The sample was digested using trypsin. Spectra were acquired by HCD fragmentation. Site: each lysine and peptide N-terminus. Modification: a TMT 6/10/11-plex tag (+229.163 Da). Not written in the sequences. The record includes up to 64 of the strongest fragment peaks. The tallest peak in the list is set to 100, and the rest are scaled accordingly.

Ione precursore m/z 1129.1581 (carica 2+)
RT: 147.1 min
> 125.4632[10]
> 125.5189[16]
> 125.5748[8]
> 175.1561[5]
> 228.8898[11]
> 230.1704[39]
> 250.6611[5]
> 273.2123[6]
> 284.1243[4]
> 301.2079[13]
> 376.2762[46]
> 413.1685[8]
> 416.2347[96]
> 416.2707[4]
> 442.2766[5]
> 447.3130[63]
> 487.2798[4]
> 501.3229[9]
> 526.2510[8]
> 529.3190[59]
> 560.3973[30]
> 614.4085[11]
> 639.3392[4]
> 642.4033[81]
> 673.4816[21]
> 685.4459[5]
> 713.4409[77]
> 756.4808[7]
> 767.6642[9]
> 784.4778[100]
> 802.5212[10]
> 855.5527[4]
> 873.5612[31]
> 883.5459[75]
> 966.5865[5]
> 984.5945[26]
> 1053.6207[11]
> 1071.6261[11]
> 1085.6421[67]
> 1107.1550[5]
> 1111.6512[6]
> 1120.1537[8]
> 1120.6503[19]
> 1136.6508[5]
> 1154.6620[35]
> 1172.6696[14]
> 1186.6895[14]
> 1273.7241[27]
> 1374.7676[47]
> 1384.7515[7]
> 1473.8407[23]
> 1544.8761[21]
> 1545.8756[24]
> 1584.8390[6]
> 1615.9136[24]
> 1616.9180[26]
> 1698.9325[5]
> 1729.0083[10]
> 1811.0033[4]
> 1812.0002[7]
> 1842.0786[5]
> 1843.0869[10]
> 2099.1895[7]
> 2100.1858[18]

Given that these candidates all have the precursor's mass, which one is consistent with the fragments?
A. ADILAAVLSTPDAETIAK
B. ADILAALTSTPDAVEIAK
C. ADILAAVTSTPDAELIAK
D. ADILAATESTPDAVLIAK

Candidate C, ADILAAVTSTPDAELIAK. How many b and y ions does each candidate match? 17 for A, 19 for B, 28 for C and 17 for D.

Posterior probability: 99%
Annotated peaks: y1 = 376.2762 | y2 = 447.3130 | y3 = 560.3973 | y4 = 673.4816 | y5 = 802.5212 | y6 = 873.5612 | y8 = 1085.6421 | y9 = 1186.6895 | y10 = 1273.7241 | y11 = 1374.7676 | y12 = 1473.8407 | y13 = 1544.8761 | y14 = 1615.9136 | y15 = 1729.0083 | y16 = 1842.0786 | b1 = 301.2079 | b2 = 416.2347 | b3 = 529.3190 | b4 = 642.4033 | b5 = 713.4409 | b6 = 784.4778 | b7 = 883.5459 | b8 = 984.5945 | b9 = 1071.6261 | b10 = 1172.6696 | b12 = 1384.7515 | b14 = 1584.8390 | b16 = 1811.0033 | y6-H2O = 855.5527 | b8-H2O = 966.5865 | b9-H2O = 1053.6207 | b10-H2O = 1154.6620 | a1 = 273.2123 | a3 = 501.3229 | a4 = 614.4085 | a5 = 685.4459 | a6 = 756.4808 | parent-H2O++ = 1120.1537 | parent-NH3++ = 1120.6503 | int PDA = 284.1243 | int PDAE = 413.1685 | int PDAEL = 526.2510 | int PDAELI = 639.3392 | intact tag = 230.1704 | y13 13C = 1545.8756 | y14 13C = 1616.9180 | b16 13C = 1812.0002 | y16 13C = 1843.0869